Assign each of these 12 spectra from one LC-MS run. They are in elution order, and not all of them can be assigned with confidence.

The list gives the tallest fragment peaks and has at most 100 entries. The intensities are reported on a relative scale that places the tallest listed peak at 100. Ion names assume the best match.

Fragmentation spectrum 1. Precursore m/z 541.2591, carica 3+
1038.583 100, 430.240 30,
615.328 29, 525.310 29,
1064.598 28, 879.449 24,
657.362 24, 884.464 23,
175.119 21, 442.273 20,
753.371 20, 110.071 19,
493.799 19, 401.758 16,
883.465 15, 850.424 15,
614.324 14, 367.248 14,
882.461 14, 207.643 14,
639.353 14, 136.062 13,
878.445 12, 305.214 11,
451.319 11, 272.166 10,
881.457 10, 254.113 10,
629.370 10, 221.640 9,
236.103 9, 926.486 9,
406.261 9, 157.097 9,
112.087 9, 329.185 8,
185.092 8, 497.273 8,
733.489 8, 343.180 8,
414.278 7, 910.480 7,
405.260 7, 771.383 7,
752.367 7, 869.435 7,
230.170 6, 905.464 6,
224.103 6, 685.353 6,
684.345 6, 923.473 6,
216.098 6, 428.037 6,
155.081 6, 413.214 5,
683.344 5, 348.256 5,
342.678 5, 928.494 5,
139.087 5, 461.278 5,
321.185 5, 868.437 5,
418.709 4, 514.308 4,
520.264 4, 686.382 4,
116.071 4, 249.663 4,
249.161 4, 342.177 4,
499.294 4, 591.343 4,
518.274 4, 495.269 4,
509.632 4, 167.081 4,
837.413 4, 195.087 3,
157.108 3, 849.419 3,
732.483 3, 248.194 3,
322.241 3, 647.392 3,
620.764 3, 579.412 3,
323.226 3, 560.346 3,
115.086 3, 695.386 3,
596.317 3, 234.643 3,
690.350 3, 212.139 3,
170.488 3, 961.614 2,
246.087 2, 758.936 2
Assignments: y1 +R 175.119 | y4 +PGT 430.240 | y6 +PS 614.324 | b1 +(tmtpro)-H 442.273 | b1++ 221.640 | b2++ +T 272.166 | b3 +N 657.362 | b3++ 329.185 | y1-H2O 157.108 | y4-NH3 413.214 | y6-H2O 596.317 | y7-H3PO4 683.344 | y7-H3PO4++ 342.177 | b2-H2O 525.310 | b3-H2O 639.353 | a1 414.278 | a3 629.370 | Imm-H 110.071 | Imm-R-NH3 112.087 | whole tag 305.214
First choice: (tmtpro)-HTNPSS(ph)PSPGTR 0.65; (tmtpro)-HTNPSSPS(ph)PGTR 0.35
The site of the modification is ambiguous.

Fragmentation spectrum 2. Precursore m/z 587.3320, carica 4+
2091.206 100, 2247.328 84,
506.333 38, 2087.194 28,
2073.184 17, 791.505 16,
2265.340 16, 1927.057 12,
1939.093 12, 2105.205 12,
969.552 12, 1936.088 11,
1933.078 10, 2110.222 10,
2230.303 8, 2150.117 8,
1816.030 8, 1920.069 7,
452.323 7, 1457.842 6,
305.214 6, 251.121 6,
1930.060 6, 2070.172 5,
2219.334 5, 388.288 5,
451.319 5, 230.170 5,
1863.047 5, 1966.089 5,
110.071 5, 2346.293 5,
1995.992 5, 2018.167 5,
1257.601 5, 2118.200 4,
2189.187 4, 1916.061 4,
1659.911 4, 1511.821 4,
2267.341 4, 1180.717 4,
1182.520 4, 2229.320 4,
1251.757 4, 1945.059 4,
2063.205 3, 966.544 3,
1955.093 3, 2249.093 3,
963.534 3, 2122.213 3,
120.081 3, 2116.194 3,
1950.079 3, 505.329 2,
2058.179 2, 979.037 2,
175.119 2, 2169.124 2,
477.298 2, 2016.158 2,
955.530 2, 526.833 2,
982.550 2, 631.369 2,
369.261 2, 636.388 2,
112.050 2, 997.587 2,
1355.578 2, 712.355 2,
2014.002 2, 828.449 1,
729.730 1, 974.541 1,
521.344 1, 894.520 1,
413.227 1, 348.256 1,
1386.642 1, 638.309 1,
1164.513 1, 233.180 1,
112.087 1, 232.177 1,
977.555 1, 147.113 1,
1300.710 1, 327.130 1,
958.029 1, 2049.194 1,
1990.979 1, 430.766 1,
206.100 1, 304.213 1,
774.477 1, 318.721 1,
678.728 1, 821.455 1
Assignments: y1 +K(tmtpro) 451.319 | y2++ +R 304.213 | y4 +PS 791.505 | b1++ +(tmtpro)-K(tmtpro) 369.261 | b3++ +SE 477.298 | b4++ +V 526.833 | b5 +Q 1180.717 | b6 +A 1251.757 | y4-NH3 774.477 | y5-H3PO4++ 430.766 | y6-H3PO4 997.587 | y11-H3PO4 1511.821 | b8-H3PO4 1457.842 | b10-H3PO4++ 821.455 | precursor 2346.293 | Imm-H 110.071 | Imm-R-NH3 112.087 | whole tag 305.214
First choice: (tmtpro)-K(tmtpro)SEVQAHS(ph)PSRK(tmtpro) 0.90
Modified residues: a TMTpro tag on the N-terminus, a TMTpro tag on K1, phosphorylation on S8 and a TMTpro tag on K12
Cleavages seen: 8 of 11

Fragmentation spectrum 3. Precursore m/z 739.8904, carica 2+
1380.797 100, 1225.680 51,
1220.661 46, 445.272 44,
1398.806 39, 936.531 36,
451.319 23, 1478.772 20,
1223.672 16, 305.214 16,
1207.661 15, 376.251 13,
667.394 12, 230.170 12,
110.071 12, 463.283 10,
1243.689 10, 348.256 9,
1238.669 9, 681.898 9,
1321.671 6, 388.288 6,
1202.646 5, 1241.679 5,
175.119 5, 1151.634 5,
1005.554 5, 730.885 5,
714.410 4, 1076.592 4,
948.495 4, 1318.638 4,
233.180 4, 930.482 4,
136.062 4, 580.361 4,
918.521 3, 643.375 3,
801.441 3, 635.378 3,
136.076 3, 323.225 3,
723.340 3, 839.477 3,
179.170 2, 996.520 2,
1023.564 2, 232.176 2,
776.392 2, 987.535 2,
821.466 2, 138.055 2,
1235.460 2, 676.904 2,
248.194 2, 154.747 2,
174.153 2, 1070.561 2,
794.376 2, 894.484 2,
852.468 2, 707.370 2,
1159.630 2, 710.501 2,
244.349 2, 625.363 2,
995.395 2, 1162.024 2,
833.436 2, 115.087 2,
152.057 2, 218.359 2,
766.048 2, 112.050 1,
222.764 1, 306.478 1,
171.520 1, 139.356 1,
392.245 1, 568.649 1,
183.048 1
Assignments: y1 +K(tmtpro) 451.319 | y2 +E 580.361 | y3 +S 667.394 | y5 +TA 839.477 | y6 +P 936.531 | b1 +(tmtpro)-A 376.251 | y5-H2O 821.466 | y6-H2O 918.521 | y7-H3PO4 1005.554 | b2-H3PO4 445.272 | b4-H3PO4 643.375 | b4-H2O 723.340 | b5-H3PO4 714.410 | b5-H2O 794.376 | b6-H3PO4 801.441 | b7-H3PO4 930.482 | a1 348.256 | precursor-H2O++ 730.885 | precursor 1478.772 | whole tag 305.214
First choice: (tmtpro)-AS(ph)PTASEK(tmtpro) 0.99
Modified residues: a TMTpro tag on the N-terminus, phosphorylation on S2 and a TMTpro tag on K8
Cleavages seen: 6 of 7

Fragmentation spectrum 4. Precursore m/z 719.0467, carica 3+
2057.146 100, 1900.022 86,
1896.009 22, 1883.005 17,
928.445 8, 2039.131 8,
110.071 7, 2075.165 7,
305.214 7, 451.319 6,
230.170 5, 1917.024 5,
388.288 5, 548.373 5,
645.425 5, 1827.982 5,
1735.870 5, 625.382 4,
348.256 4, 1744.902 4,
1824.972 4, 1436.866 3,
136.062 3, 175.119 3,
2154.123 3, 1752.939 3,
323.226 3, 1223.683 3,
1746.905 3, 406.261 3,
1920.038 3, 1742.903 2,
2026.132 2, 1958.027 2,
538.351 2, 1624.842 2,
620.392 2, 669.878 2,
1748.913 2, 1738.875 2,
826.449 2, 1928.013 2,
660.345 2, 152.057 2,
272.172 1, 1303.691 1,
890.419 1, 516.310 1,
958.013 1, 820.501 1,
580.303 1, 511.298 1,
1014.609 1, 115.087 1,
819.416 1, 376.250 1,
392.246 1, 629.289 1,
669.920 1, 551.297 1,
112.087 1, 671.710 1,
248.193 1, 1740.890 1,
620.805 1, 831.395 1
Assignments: y1 +K(tmtpro) 451.319 | y2 +S 538.351 | y3 +S 625.382 | b1 +(tmtpro)-T 406.261 | b3 +LT 620.392 | y13-H3PO4++ 826.449 | b10-H3PO4++ 660.345 | Imm-R-NH3 112.087 | whole tag 305.214
First choice: (tmtpro)-TLTSGSRES(ph)NISSK(tmtpro) 0.35; (tmtpro)-TLTS(ph)GSRESNISSK(tmtpro) 0.30; (tmtpro)-TLTSGS(ph)RESNISSK(tmtpro) 0.25
The site of the modification is ambiguous.

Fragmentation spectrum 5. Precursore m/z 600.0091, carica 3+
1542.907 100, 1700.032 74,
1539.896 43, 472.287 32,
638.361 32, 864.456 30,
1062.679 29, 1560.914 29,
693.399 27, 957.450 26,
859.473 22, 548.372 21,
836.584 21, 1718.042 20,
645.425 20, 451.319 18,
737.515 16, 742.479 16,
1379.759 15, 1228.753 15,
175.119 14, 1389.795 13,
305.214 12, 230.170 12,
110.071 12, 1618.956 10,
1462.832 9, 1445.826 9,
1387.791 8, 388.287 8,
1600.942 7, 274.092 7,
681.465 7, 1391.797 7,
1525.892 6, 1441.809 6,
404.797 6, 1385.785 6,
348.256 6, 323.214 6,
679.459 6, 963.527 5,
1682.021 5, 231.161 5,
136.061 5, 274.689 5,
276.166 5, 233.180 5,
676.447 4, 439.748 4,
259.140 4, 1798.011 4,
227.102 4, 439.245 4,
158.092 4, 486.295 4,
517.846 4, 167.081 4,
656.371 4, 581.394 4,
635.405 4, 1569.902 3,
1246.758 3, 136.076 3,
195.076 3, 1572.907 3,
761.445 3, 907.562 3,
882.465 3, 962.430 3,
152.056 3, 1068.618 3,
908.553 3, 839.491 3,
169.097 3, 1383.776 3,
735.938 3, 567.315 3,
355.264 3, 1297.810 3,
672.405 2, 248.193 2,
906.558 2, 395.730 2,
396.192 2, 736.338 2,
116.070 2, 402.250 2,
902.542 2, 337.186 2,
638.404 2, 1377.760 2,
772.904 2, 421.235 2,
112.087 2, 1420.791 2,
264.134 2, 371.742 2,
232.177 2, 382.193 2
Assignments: y1 +R 175.119 | y2 +T 276.166 | y4 +PV 472.287 | y6 +PS(ph) 736.338 | y8 +PE 962.430 | b1 +(tmtpro)-K(tmtpro) 737.515 | b2 +V 836.584 | b4 +PE 1062.679 | y1-NH3 158.092 | y2-NH3 259.140 | y6-H3PO4 638.361 | y8-H3PO4 864.456 | y9-H3PO4 963.527 | b6-H3PO4 1228.753 | precursor 1798.011 | Imm-R-NH3 112.087 | whole tag 305.214
First choice: (tmtpro)-K(tmtpro)VPEPS(ph)PVTR 0.99
Modified residues: a TMTpro tag on the N-terminus, a TMTpro tag on K1 and phosphorylation on S6
Cleavages seen: 6 of 9

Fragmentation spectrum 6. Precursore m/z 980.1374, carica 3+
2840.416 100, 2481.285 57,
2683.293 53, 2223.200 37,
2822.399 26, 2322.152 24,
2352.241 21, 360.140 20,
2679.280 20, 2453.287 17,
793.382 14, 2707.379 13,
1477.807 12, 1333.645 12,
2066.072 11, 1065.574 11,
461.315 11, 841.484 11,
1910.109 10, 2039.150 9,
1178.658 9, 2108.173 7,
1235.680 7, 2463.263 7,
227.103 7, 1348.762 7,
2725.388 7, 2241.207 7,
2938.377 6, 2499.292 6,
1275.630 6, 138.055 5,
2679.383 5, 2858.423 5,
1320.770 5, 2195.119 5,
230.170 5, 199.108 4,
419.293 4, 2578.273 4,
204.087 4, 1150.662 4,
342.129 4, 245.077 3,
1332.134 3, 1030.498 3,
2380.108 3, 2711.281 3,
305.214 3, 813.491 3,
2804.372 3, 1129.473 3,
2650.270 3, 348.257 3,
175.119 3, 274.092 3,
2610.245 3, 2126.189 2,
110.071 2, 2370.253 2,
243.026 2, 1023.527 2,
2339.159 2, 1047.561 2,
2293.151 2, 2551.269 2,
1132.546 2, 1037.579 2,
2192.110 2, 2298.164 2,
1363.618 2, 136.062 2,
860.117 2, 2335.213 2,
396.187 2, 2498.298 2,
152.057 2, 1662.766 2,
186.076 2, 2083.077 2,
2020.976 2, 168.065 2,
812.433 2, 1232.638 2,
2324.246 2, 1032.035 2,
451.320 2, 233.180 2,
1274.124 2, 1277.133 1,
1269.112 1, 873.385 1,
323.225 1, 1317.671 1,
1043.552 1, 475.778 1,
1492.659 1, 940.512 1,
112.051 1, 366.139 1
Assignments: y3 +PED 360.140 | b1 +(tmtpro)-R 461.315 | b5 841.484 | b7 +HS 1065.574 | b8 +L 1178.658 | b9 +G 1235.680 | b10 +L 1348.762 | b11 +E 1477.807 | b12 +K(tmtpro) 1910.109 | b13 +E 2039.150 | y2-H2O 245.077 | y3-H2O 342.129 | y9-H3PO4 1363.618 | y10-H3PO4 1492.659 | y12-H3PO4 1662.766 | y19-H3PO4 2380.108 | b7-H2O 1047.561 | b14-H3PO4 2108.173 | b15-H3PO4 2223.200 | b16-H3PO4 2352.241 | b17-H3PO4 2481.285 | b19-H3PO4 2707.379 | a5 813.491 | a7 1037.579 | a8 1150.662 | a10 1320.770 | precursor 2938.377 | Imm-H 110.071 | whole tag 305.214
First choice: (tmtpro)-RPGPEHSLGLEK(tmtpro)ES(ph)DEEPED 0.99
Modified residues: a TMTpro tag on the N-terminus, a TMTpro tag on K12 and phosphorylation on S14
Cleavages seen: 10 of 19

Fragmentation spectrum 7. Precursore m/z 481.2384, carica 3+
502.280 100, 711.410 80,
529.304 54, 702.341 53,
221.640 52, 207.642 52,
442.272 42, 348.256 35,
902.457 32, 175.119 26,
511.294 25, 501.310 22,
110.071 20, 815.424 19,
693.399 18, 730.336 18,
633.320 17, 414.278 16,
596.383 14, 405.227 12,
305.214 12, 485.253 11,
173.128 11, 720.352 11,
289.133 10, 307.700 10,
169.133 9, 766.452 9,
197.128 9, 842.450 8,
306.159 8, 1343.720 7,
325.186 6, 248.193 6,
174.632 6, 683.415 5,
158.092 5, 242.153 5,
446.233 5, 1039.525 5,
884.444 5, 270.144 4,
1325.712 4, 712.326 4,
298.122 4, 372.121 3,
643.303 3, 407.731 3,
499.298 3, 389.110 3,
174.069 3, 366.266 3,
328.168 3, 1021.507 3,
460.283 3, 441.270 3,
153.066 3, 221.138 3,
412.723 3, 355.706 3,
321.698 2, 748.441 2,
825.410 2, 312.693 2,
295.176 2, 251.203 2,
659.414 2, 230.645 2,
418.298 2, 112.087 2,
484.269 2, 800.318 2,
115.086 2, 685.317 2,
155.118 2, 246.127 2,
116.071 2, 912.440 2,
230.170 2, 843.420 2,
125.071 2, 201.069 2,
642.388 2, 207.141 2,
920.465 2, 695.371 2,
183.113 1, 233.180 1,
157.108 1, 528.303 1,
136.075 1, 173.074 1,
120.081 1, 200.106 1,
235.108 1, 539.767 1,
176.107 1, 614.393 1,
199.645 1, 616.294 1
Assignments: y1 +R 175.119 | y2 +M 306.159 | y3 +V 405.227 | y4 +P 502.280 | y5 +M 633.320 | y6 +S(ph) 800.318 | b1 +(tmtpro)-H 442.272 | b1++ 221.640 | b2 +S 529.304 | b3 +I 642.388 | b3++ 321.698 | y1-H2O 157.108 | y1-NH3 158.092 | y2-NH3 289.133 | y4-H2O 484.269 | y4-NH3 485.253 | y5-NH3 616.294 | y6-H3PO4 702.341 | y7-H3PO4 815.424 | y8-H3PO4 902.457 | b2-H2O 511.294 | b3-H2O++ 312.693 | b4-H3PO4 711.410 | b5-H3PO4 842.450 | a1 414.278 | a2 501.310 | a3 614.393 | internal-PV-CO 169.133 | internal-PV 197.128 | internal-MPV 328.168 | Imm-H 110.071 | Imm-R-NH3 112.087 | whole tag 305.214
First choice: (tmtpro)-HSIS(ph)MPVMR 0.99
Modified residues: a TMTpro tag on the N-terminus and phosphorylation on S4
Cleavages seen: 8 of 8

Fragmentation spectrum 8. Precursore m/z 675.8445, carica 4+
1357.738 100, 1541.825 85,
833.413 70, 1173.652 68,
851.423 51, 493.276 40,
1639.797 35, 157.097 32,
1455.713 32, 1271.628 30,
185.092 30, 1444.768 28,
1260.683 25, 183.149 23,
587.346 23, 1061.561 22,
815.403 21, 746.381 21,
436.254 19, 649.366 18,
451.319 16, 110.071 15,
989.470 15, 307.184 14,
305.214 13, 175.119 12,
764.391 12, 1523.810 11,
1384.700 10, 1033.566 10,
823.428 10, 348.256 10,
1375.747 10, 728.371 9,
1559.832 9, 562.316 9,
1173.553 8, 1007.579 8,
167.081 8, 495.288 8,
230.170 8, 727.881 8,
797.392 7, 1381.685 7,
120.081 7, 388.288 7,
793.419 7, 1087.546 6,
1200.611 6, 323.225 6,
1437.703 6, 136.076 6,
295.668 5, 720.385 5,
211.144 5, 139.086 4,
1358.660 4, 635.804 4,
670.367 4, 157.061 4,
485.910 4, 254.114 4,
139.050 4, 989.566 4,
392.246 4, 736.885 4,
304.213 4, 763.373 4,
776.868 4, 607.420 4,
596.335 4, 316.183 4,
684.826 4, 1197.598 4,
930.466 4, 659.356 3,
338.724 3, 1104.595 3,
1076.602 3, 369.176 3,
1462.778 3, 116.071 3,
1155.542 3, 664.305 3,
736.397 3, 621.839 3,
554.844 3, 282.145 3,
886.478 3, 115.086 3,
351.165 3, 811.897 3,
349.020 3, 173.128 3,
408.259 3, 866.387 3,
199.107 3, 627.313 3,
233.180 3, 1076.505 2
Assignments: y1 +R 175.119 | y2 +K(tmtpro) 607.420 | y2++ 304.213 | y6 1087.546 | y8 +PS 1271.628 | y9 +S 1358.660 | y10 +P 1455.713 | y10+++ 485.910 | y12 +PS 1639.797 | b1 +(tmtpro)-M 436.254 | b2 +G 493.276 | b5 +PSS 764.391 | b6 +S 851.423 | b8 +PI 1061.561 | y3-H3PO4++ 338.724 | y6-H3PO4 989.566 | y6-H3PO4++ 495.288 | y7-H3PO4 1076.602 | y8-H3PO4 1173.652 | y8-H2O++ 627.313 | y9-H3PO4 1260.683 | y10-H3PO4 1357.738 | y10-H2O 1437.703 | y11-H3PO4 1444.768 | y12-H3PO4 1541.825 | y12-NH3++ 811.897 | b5-H2O 746.381 | b6-H2O 833.413 | b7-H2O 930.466 | a1 408.259 | a5 736.397 | a6 823.428 | a8 1033.566 | internal-PS-CO 157.097 | internal-PS-H2O 167.081 | internal-PI-CO 183.149 | internal-PS 185.092 | internal-PT 199.107 | internal-PI 211.144 | internal-PSP 282.145 | internal-PSPS 369.176 | whole tag 305.214
First choice: (tmtpro)-MGPSSSPIPSPSPSPTDS(ph)K(tmtpro)R 0.90; (tmtpro)-MGPSSSPIPSPSPSPT(ph)DSK(tmtpro)R 0.05
The site of the modification is ambiguous.
Modified residues: a TMTpro tag on the N-terminus, phosphorylation on S18 and a TMTpro tag on K19
Cleavages seen: 11 of 19

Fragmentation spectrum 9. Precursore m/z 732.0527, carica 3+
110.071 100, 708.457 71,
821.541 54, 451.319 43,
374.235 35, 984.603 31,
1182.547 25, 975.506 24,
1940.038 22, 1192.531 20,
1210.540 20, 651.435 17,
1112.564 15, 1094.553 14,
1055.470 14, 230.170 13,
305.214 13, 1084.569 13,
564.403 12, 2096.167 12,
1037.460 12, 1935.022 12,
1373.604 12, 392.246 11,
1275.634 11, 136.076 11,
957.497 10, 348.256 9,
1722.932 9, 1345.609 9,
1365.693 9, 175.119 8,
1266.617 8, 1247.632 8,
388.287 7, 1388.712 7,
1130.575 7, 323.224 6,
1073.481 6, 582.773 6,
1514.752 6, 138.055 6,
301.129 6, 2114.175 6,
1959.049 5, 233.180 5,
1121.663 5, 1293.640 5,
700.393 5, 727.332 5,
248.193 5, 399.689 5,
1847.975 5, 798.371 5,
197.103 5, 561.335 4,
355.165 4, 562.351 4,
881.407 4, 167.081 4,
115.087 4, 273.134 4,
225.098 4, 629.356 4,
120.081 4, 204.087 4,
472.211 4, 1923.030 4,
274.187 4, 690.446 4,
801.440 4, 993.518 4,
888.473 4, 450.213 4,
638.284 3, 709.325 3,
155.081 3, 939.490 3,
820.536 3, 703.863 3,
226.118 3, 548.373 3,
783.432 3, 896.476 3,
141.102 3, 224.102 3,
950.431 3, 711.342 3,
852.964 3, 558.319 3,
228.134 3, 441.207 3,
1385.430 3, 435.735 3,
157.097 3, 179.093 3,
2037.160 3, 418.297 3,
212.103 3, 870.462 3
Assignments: y1 +K(tmtpro) 451.319 | y2 +L 564.403 | y3 +S 651.435 | y4 +G 708.457 | y5 +L 821.541 | y6 +Y 984.603 | y7 +H 1121.663 | y7++ 561.335 | y14 1722.932 | b1 +(tmtpro)-S(ph) 472.211 | b4 +PSA 727.332 | b5 +A 798.371 | b8 +TSS 1073.481 | b9 +H 1210.540 | b10 +Y 1373.604 | y4-H2O 690.446 | y14-H2O++ 852.964 | b3-H3PO4 558.319 | b3-H2O 638.284 | b4-H3PO4 629.356 | b4-H2O 709.325 | b5-H3PO4 700.393 | b6-H3PO4 801.440 | b6-H2O 881.407 | b7-H3PO4 888.473 | b8-H3PO4 975.506 | b8-H2O 1055.470 | b9-H3PO4 1112.564 | b9-H2O 1192.531 | b10-H3PO4 1275.634 | b11-H3PO4 1388.712 | a9 1182.547 | a10 1345.609 | internal-SH-CO 197.103 | internal-SH 225.098 | internal-HY-CO 273.134 | internal-HY 301.129 | Imm-H 110.071 | Imm-Y 136.076 | whole tag 305.214
First choice: (tmtpro)-S(ph)PSAATSSHYLGSLK(tmtpro) 0.98
Modified residues: a TMTpro tag on the N-terminus, phosphorylation on S1 and a TMTpro tag on K15
Cleavages seen: 10 of 14

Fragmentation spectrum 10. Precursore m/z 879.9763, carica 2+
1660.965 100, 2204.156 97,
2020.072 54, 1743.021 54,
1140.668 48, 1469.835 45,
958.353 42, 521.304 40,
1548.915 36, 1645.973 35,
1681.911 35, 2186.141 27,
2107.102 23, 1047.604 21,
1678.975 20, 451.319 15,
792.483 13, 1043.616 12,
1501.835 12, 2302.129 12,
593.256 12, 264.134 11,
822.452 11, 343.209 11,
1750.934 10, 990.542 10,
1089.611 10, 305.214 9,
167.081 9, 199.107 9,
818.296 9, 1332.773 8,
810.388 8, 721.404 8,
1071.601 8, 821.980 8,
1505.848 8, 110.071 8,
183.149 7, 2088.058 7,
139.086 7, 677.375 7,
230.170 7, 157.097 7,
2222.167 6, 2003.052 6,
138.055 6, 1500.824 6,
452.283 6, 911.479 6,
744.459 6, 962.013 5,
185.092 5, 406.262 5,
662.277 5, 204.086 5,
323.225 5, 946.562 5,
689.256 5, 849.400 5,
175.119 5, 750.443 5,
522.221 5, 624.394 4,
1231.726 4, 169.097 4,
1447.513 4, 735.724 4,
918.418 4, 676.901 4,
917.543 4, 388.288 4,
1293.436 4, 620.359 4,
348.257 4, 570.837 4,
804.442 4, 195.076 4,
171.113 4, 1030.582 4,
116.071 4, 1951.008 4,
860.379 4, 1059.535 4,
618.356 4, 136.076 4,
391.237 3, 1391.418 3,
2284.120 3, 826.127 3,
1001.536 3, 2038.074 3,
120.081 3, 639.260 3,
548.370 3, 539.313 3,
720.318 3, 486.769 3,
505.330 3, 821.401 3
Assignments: y1 +K(tmtpro) 451.319 | y5 750.443 | y7 +PV 946.562 | y8 +P 1043.616 | y9 +P 1140.668 | y9++ 570.837 | b1 +(tmtpro)-F 452.283 | b2-H3PO4 521.304 | b3-H3PO4 618.356 | Imm-F 120.081 | whole tag 305.214
First choice: (tmtpro)-FS(ph)PPPVGGQGK(tmtpro) 0.90
Modified residues: a TMTpro tag on the N-terminus, phosphorylation on S2 and a TMTpro tag on K11
Cleavages seen: 6 of 10

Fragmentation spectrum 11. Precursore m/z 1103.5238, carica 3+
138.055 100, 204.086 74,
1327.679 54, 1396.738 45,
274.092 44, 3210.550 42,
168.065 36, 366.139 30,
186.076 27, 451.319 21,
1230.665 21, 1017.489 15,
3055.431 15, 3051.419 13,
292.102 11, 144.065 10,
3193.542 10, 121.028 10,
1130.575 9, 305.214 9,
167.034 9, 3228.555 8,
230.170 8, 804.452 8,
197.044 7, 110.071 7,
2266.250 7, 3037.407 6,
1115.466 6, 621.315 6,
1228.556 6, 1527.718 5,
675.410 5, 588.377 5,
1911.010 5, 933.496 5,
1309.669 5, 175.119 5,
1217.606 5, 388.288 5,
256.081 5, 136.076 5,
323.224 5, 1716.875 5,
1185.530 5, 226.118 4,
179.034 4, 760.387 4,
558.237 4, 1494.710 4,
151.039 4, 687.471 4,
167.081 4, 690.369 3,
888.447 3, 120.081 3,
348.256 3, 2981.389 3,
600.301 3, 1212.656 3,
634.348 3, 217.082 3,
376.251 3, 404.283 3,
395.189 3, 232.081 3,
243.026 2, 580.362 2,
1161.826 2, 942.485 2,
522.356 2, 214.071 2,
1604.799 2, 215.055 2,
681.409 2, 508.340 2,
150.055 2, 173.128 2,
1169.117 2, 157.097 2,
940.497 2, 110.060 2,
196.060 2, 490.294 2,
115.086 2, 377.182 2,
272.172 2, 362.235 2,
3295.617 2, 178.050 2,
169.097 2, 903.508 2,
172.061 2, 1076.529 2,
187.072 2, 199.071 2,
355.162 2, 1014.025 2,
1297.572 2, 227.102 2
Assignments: y1 +K(tmtpro) 451.319 | y2 +H 588.377 | y3 +S 675.410 | y4 +E 804.452 | y5 +E 933.496 | y8 +PSI 1230.665 | y10 +PS(ph) 1494.710 | b1 +(tmtpro)-A 376.251 | b3 +GG 490.294 | b5 +GS 634.348 | b9 1115.466 | b10 +L 1228.556 | y8-H2O 1212.656 | y10-H3PO4 1396.738 | b7-H3PO4 760.387 | b8-H3PO4 888.447 | b9-H3PO4 1017.489 | b10-H3PO4 1130.575 | b11-H3PO4 1217.606 | b11-H2O 1297.572 | b16-H3PO4 1716.875 | a1 348.256 | Imm-H 110.071 | whole tag 305.214
First choice: (tmtpro)-AGGGSGS(ph)QELSGESLIPS(ph)PSIEESHK(tmtpro) 0.90; (tmtpro)-AGGGS(ph)GSQELSGESLIPS(ph)PSIEESHK(tmtpro) 0.10
The site of the modification is ambiguous.
Modified residues: a TMTpro tag on the N-terminus, phosphorylation on S7, phosphorylation on S18 and a TMTpro tag on K26
Cleavages seen: 12 of 25

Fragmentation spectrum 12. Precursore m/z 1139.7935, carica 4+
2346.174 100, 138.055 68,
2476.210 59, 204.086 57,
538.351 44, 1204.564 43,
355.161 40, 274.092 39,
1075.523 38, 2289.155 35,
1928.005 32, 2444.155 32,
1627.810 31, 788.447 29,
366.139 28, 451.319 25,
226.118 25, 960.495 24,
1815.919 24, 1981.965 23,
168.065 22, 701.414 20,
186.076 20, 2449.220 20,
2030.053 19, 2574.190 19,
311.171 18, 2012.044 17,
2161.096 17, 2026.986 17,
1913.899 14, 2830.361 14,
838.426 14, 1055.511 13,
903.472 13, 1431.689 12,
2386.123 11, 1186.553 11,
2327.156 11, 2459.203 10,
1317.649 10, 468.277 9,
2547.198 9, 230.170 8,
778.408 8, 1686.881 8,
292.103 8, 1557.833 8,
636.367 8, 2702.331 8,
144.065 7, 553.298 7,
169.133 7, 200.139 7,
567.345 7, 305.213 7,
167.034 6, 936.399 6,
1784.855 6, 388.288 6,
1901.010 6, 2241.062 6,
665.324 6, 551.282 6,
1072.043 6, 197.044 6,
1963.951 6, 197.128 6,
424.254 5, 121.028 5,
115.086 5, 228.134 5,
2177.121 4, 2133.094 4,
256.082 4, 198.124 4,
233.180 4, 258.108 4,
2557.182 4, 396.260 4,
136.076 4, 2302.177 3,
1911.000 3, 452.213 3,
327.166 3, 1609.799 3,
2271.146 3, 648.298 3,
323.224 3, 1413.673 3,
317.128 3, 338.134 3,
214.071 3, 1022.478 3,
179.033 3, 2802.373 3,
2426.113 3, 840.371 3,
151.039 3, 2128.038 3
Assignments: y1 +K(tmtpro) 451.319 | y2 +S 538.351 | y3 +Y 701.414 | y4 +S 788.447 | y5 +D 903.472 | y6 +G 960.495 | y7 +D 1075.523 | y8 +E 1204.564 | y9 +I 1317.649 | y10 +N 1431.689 | y12 +PV 1627.810 | y15 +PQE 1981.965 | b1 +(tmtpro)-Y 468.277 | b2 +V 567.345 | b5 +S(ph)SD 936.399 | b10 1784.855 | b11 +E 1913.899 | b12 +I 2026.986 | b13 +T 2128.038 | b16 +MQG 2444.155 | y8-H2O 1186.553 | y10-H2O 1413.673 | y12-H2O 1609.799 | y15-H2O 1963.951 | b3-H3PO4 636.367 | b5-H3PO4 838.426 | b9-H3PO4 1557.833 | b10-H3PO4 1686.881 | b11-H3PO4 1815.919 | b13-H3PO4 2030.053 | b13-H2O++ 1055.511 | b14-H3PO4 2161.096 | b14-H2O 2241.062 | b15-H3PO4 2289.155 | b16-H3PO4 2346.174 | b17-H2O 2557.182 | b19-H3PO4 2702.331 | internal-PV-CO 169.133 | internal-PV 197.128 | internal-PQ-CO 198.124 | internal-NI-CO 200.139 | internal-PQ 226.118 | internal-NI 228.134 | internal-QE 258.108 | internal-PVN 311.171 | internal-MQG 317.128 | internal-SYS 338.134 | internal-PQE 355.161 | internal-PVNI 424.254 | internal-PQEP 452.213 | internal-PQEPV 551.282 | internal-PVNIE 553.298 | internal-PQEPVN 665.324 | Imm-Y 136.076 | whole tag 305.213
First choice: (tmtpro)-YVS(ph)SDGTEK(tmtpro)EEITMQGMPQEPVNIEDGDSYSK(tmtpro) 0.75; (tmtpro)-YVSS(ph)DGTEK(tmtpro)EEITMQGMPQEPVNIEDGDSYSK(tmtpro) 0.20
The site of the modification is ambiguous.

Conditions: Organism: Rattus norvegicus. Conditions of this sample: material: hippocampus; time: aged (70 weeks old at start); extract: phosphopeptide enrichment; tmt mix: ethanol gavage and water gavage rats; fraction: 4. Digestion of the proteins employed trypsin. The measurements were made on Q Exactive HF.